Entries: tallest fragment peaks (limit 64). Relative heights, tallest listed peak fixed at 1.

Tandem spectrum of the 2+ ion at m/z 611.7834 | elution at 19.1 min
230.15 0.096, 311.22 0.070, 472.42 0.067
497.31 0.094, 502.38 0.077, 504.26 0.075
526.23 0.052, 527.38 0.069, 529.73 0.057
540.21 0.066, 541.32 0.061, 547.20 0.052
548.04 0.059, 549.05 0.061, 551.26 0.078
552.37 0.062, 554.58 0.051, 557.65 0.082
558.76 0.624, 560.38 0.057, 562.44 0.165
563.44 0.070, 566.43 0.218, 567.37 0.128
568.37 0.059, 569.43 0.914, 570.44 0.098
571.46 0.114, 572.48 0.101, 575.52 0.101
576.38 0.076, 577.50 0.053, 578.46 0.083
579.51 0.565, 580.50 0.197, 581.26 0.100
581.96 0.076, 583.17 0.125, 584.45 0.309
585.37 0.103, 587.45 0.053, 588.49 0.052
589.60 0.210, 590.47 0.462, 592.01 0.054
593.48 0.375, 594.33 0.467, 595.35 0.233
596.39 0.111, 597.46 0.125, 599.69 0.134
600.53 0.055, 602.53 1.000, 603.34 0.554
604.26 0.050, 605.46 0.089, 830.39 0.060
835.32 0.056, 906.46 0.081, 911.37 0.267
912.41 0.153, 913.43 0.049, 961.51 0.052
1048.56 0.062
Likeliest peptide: C(+57.02)RAQQWMSR
Match confidence: medium, 80%
Next best: PFAC(+57.02)AQC(+57.02)GRR [very low, 5%]; another sequence or form [very low, 15%]
The fragments do not clearly separate these candidates.
Measured neutral mass: 1221.552 Da
Fragment assignments, assuming the first:
y4	579.51
y4 13C	580.50
precursor-H2O^2	602.53
b6	830.39
y6	835.32
y7	906.46
b7	961.51
b8	1048.56

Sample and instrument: Recorded for this sample: run type: standard; material: synthetic tryptic peptide pool. Measured on Orbitrap Fusion ETD (CID). Fragment m/z values are accurate only to about 0.5. No biological sample was used; the peptides were synthesised.